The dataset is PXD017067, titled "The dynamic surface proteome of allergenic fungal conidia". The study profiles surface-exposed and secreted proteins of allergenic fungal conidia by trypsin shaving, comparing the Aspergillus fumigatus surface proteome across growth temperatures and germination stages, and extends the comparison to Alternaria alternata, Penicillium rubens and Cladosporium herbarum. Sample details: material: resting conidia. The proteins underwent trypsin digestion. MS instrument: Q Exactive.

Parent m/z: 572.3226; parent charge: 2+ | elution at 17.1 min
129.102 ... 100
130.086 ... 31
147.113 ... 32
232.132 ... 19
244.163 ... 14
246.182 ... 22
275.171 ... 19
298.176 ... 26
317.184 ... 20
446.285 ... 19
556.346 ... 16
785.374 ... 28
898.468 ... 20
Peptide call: KGDGQEGLLVK 0.90
Modified residues: none; Calculated monoisotopic mass: 1142.6295 Da; Precursor error: +1.0 ppm; Share of listed intensity explained: 64%; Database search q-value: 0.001; From protein: Autophagy protein Atg27, putative (AFUA_1G15250, Q4WRS6); Location: 130-140
Assignments: 129.102: y1-18 | 130.086: y1-17 | 147.113: y1 | 246.182: y2 | 785.374: b8 | 898.468: b9